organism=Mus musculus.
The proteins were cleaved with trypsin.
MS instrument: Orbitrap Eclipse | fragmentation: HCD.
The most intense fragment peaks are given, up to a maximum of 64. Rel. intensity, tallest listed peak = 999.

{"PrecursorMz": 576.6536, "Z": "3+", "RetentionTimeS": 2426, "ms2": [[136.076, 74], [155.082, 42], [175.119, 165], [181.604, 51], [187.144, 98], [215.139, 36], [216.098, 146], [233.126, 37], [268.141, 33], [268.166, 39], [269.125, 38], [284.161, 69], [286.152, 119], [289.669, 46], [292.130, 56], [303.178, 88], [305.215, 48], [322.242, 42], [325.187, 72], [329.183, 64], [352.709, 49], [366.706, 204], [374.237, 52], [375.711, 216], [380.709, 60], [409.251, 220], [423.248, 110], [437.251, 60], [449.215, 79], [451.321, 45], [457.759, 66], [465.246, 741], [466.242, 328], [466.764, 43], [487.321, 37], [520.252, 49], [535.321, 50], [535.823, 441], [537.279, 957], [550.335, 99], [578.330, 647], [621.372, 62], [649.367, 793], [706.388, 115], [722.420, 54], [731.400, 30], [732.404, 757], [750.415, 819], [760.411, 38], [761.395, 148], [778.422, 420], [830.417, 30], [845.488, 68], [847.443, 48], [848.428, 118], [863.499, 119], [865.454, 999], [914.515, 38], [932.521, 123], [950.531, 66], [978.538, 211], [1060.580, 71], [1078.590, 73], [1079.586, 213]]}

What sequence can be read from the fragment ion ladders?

At charge 3+, a precursor m/z of 576.6536 gives a neutral mass of 1726.939 Da.

y ladder as read from the C-terminus, with water plus a proton (19.018) as the base:
y1 175.119: +156.101 = R
y2 303.178: +128.059 = Q
y3 466.242: +163.064 = Y
y4 537.279: +71.037 = A
y6 778.422: +241.143 = a gap, perhaps L/I + Q
y7 865.454: +87.032 = S
y8 978.538: +113.084 = L/I
y9 1079.586: +101.048 = T
Difference between MH+ and the last y ion: 648.36 = a gap, not read here

Reading from the N-terminal end, the b series starts at a proton (1.007):
b1 465.246: +464.239 = C(+57.02) with the terminal +304.21
b2 578.330: +113.084 = L/I
b3 649.367: +71.037 = A
b4 750.415: +101.048 = T
b5 863.499: +113.084 = L/I
b6 950.531: +87.032 = S
b7 1078.590: +128.059 = Q

From b 1078.590, y 537.279 and the neutral mass: 113.08 = L/I

Result: [+304.2071]-C[+57.0215]LATLSQIAYQR, 1726.936 Da (calculated). These steps cannot tell L from I.

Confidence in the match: 99%
Fragment assignments: 175.119 -> y1 | 303.178 -> y2 | 466.242 -> y3 | 537.279 -> y4 | 778.422 -> y6 | 865.454 -> y7 | 978.538 -> y8 | 1079.586 -> y9 | 465.246 -> b1 | 578.330 -> b2 | 649.367 -> b3 | 750.415 -> b4 | 863.499 -> b5 | 950.531 -> b6 | 1078.590 -> b7 | 286.152 -> y2-NH3 | 449.215 -> y3-NH3 | 520.252 -> y4-NH3 | 761.395 -> y6-NH3 | 847.443 -> y7-H2O | 848.428 -> y7-NH3 | 732.404 -> b4-H2O | 845.488 -> b5-H2O | 932.521 -> b6-H2O | 1060.580 -> b7-H2O | 437.251 -> a1 | 550.335 -> a2 | 621.372 -> a3 | 722.420 -> a4 | 187.144 -> internal TL-CO | 215.139 -> internal TL | 216.098 -> internal SQ | 292.130 -> internal YQ | 329.183 -> internal LSQ | 136.076 -> Imm-Y | 305.215 -> tag ion